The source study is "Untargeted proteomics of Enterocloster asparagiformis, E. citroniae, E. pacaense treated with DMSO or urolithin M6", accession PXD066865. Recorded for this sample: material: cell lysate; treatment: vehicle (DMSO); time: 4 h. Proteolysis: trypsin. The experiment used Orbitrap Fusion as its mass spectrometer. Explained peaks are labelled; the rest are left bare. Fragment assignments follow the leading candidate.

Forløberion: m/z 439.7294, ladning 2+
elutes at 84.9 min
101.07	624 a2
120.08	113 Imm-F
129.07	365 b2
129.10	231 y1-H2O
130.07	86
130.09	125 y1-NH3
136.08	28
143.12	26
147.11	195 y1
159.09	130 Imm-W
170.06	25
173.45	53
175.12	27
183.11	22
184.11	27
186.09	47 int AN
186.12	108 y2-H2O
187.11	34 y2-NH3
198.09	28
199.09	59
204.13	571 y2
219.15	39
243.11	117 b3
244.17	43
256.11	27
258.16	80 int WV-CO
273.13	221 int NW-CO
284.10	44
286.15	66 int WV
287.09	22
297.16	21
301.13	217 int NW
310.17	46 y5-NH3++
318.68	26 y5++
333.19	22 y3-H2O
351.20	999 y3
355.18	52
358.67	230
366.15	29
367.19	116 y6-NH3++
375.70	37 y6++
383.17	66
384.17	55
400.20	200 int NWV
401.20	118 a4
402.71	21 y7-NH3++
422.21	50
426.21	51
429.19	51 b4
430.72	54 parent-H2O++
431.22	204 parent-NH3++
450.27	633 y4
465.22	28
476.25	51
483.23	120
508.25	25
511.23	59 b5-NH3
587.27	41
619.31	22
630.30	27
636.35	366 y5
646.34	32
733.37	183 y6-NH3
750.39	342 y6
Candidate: GANWVFGK [99%]
Elemental formula: C42H59N11O10; Error: -0.4 ppm; Explained intensity: 82%; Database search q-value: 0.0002; Taxon: [Clostridium] asparagiforme; Observed mass: 877.444 Da